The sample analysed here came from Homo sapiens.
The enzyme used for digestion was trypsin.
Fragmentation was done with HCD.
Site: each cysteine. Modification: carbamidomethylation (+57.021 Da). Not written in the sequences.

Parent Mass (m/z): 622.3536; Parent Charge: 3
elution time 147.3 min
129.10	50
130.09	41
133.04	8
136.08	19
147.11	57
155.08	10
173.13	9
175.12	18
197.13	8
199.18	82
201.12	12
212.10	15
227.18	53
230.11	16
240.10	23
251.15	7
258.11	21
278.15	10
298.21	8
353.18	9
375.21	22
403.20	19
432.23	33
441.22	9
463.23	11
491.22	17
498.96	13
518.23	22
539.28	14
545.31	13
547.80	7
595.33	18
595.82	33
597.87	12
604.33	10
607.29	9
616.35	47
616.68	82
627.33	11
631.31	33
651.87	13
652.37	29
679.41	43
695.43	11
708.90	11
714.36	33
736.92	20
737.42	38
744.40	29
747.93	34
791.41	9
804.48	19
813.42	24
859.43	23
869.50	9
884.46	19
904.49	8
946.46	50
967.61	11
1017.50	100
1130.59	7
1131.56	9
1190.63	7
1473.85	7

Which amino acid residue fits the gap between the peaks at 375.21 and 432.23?
A gap of 57.02 fits glycine (G), residue mass 57.02.

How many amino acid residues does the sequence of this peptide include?
16 residues.

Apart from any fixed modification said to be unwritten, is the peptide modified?
None.

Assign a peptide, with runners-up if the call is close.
{"QEIHYARPVIILGPMK": "99%"}

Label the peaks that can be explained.
m/z 129.10: y1-H2O+
m/z 130.09: y1-NH3+
m/z 136.08: imm(Y)
m/z 147.11: y1+
m/z 155.08: internal-GP
m/z 197.13: internal-PV
m/z 199.18: internal-II-CO
m/z 227.18: internal-II
m/z 230.11: a2+
m/z 240.10: b2-H2O+
m/z 251.15: internal-IH
m/z 258.11: b2+
m/z 278.15: y2+
m/z 353.18: b3-H2O+
m/z 375.21: y3+
m/z 432.23: y4+
m/z 441.22: b7-NH3++
m/z 491.22: b4-NH3+
m/z 498.96: y13+++
m/z 539.28: b9-NH3++
m/z 545.31: y5+
m/z 595.33: b10-H2O++
m/z 595.82: b10-NH3++
m/z 597.87: y11++
m/z 604.33: b10++
m/z 616.35: precursor-H2O+++
m/z 616.68: precursor-NH3+++
m/z 651.87: b11-H2O++
m/z 652.37: b11-NH3++
m/z 679.41: y12++
m/z 708.90: b12-NH3++
m/z 736.92: b13-H2O++
m/z 737.42: b13-NH3++
m/z 747.93: y13++
m/z 804.48: y14++
m/z 1190.63: b10-NH3+